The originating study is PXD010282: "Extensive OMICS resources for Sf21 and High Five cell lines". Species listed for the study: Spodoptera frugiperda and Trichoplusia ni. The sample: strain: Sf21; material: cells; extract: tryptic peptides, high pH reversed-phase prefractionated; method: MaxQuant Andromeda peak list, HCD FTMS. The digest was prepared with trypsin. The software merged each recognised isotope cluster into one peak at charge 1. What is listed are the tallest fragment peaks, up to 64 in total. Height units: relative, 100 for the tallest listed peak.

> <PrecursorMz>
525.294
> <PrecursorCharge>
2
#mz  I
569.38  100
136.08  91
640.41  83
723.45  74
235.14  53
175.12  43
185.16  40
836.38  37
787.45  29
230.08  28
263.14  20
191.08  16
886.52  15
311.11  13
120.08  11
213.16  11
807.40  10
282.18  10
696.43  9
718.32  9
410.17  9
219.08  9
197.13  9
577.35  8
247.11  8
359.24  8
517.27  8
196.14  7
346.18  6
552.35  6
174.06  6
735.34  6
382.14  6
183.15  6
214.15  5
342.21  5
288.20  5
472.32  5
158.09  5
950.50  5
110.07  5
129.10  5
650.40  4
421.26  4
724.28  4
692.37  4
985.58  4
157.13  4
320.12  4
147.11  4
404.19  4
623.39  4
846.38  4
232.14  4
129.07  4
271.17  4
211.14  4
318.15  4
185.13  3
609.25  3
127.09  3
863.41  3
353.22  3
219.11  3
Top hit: VYM[Oxidation]APIALR - high, 98%
Modifications: oxidation on M3; Molecular formula: C48H80N12O12S; Explained intensity: 69%; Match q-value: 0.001; Neutral mass: 1048.573 Da
Peak annotations:
ion	m/z
Imm-Y	136.08
internal IA-CO	157.13
y1-NH3	158.09
y1	175.12
internal PI-CO	183.15
internal IA	185.13
internal M[Oxidation]A-CO	191.08
internal PI	211.14
internal M[Oxidation]A	219.08
a2	235.14
b2	263.14
y2-NH3	271.17
internal API	282.18
y2	288.20
internal YM[Oxidation]	311.11
y3-NH3	342.21
b3-CH4SO	346.18
internal APIA	353.22
y3	359.24
internal YM[Oxidation]A	382.14
b3	410.17
y4	472.32
y5-NH3	552.35
y5	569.38
y6-NH3	623.39
y6	640.41
y7-CH4SO	723.45
y7	787.45
y8-CH4SO	886.52